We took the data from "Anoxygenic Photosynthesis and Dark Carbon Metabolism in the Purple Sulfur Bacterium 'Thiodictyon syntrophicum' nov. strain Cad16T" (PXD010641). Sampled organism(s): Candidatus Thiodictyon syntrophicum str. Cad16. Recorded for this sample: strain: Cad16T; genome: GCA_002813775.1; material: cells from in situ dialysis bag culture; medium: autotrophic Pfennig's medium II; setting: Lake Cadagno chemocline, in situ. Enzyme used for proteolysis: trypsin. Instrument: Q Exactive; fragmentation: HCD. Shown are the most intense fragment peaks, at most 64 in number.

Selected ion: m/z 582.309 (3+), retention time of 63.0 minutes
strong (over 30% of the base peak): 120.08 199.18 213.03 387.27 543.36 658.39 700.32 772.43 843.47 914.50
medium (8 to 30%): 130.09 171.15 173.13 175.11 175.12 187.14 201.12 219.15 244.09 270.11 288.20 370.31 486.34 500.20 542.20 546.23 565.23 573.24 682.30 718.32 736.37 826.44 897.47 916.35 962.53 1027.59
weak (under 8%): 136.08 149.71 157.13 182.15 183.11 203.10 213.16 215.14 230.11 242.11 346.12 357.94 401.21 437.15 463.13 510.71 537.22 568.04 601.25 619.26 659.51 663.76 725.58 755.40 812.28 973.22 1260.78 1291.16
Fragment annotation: 175.12 y1 +R; 288.20 y2 +L; 387.27 y3 +V; 486.34 y4 +V; 543.36 y5 +G; 658.39 y6 +D; 772.43 y7 +N; 843.47 y8 +A; 914.50 y9 +A; 1027.59 y10 +L; 203.10 b2 +TT; 619.26 b6; 718.32 b7 +V; 755.40 y7-NH3; 826.44 y8-NH3; 897.47 y9-NH3; 500.20 b5-H2O; 601.25 b6-H2O; 700.32 b7-H2O; 175.11 a2; 173.13 int TV-CO; 183.11 int TV-H2O; 201.12 int TV; 213.16 int VL; 346.12 int TED
Sequence: TTEDATVLAANDGVVLR
P(correct): 99%
Modified residues: none; Protein: DUF4139 domain-containing protein (THSYN_13685, A0A2K8UI16); Protein positions: 113-129; Residues whose order the peaks leave open: E3-T6